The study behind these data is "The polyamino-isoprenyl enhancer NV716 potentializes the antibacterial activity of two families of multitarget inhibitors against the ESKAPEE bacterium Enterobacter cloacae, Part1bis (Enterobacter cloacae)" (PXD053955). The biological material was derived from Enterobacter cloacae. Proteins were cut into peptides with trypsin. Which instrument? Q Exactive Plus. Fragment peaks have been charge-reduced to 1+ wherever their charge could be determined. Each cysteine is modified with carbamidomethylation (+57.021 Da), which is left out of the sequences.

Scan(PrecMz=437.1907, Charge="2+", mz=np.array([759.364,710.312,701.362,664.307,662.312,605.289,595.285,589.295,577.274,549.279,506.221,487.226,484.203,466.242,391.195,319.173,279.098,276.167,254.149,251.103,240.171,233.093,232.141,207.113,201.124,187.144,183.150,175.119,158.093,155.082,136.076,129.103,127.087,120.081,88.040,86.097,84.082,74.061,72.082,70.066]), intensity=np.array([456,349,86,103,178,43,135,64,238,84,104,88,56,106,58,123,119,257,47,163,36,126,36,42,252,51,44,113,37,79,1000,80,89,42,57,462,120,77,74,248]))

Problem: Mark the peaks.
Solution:
m/z 88.040: imm D
m/z 120.081: imm F
m/z 136.076: imm Y
m/z 158.093: y1-NH3
m/z 175.119: y1
m/z 232.141: y2
m/z 251.103: a2
m/z 279.098: b2
m/z 319.173: y3
m/z 466.242: y4
m/z 577.274: y5-H2O
m/z 595.285: y5
m/z 710.312: y6

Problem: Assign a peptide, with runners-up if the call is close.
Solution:
  YDT(fo)FSGR	probable

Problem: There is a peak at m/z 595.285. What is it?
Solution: The peak at m/z 595.285 belongs to y5, i.e. the last 5 residues (TFSGR), charge 1+.